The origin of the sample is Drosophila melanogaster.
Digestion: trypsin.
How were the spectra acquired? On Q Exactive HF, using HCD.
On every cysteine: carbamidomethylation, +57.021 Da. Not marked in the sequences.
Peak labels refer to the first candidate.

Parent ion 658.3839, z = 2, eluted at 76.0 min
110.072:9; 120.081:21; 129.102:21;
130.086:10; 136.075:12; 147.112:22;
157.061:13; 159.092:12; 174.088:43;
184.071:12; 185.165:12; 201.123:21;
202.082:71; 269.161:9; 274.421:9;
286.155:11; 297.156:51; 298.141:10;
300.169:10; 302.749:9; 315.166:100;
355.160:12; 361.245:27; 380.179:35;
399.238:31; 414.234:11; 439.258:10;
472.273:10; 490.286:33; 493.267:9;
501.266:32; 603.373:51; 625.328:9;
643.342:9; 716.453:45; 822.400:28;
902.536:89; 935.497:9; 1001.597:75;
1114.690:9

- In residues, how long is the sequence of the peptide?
  Residues: 11.

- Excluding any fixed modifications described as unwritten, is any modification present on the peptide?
  No reportable modification.

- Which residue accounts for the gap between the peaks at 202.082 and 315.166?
  The difference is 113.084, which corresponds to leucine or isoleucine (L/I), residue mass 113.084.

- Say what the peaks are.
  129.10: y(1)-18
130.09: y(1)-17
147.11: y(1)
159.09: imm. W
174.09: a(2)
184.07: b(2)-18
201.12: int(SI)
202.08: b(2)
286.16: int(VW)
297.16: b(3)-18
298.14: b(3)-17
300.17: int(WL)
315.17: b(3)
361.25: y(3)
399.24: int(IVW)
414.23: b(4)
472.27: y(4)-18
490.29: y(4)
603.37: y(5)
716.45: y(6)
902.54: y(7)
1001.60: y(8)
1114.69: y(9)

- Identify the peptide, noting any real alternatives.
  NSIVWLIETIK
Confidence: confident, 99%
Alternative assignments: nothing close

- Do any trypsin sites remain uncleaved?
  No.

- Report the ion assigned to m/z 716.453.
  The peak at m/z 716.453 belongs to y(6), i.e. the last 6 residues (LIETIK), charge 1+.

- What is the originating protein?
  Apolipoprotein lipid transfer particle (Apoltp, Q7KTG2), residues 3422 to 3432.

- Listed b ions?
  b2, b3 and b4.